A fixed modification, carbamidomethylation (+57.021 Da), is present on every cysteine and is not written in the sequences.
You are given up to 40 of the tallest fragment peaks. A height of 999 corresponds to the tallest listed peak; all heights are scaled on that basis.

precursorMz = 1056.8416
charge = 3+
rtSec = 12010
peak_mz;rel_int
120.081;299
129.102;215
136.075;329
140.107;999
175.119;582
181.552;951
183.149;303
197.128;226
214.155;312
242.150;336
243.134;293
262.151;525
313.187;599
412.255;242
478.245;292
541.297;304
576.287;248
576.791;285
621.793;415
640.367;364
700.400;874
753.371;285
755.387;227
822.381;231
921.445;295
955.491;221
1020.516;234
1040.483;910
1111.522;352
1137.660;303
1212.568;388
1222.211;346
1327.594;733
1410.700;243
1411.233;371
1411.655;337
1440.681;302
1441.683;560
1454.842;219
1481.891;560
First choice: K[Propionyl]QVEVDAQQCMLEILDTAGTEQFTAMR, likely; alternatively [Propionyl]-KQVEVDAQQCMLEILDTAGTEQFTAMR, unlikely
Too few site-determining ions to place the modification firmly.
Protein: Ras-related protein Rap-1b (RAP1B, P61224); Protein positions: 42-68; Species: Homo sapiens; Neutral mass: 3167.503 Da
Labelled peaks (top candidate):
immonium F	120.08
y1	175.12
int. LE	243.13
b2	313.19
b3	412.26
y4	478.25
b4	541.30
b10++	621.79
b5	640.37
y6	753.37
b6	755.39
y9	1040.48
y10	1111.52
y11	1212.57
y12	1327.59
y13	1440.68

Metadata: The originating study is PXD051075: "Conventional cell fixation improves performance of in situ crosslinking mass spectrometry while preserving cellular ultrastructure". The study's record names Escherichia coli and Homo sapiens. Live, formaldehyde-fixed or fixed+permeabilized A549 cells labeled with 1 mM NHS ester for 30 min, Tris-quenched, formaldehyde reversed by boiling, SP3 cleanup, trypsin digest, C18 ZipTip; nanoLC C18 50 cm, Orbitrap Eclipse DDA stepped HCD. Sample conditions: strain: A549; material: cells; treatment: 4% formaldehyde fixation; dose: 1 mM labeling reagent; time: 30 min labeling; medium: Ham's F-12K with 10% FBS. The proteins had been digested by trypsin. Note that the data were acquired on Orbitrap Eclipse with HCD fragmentation.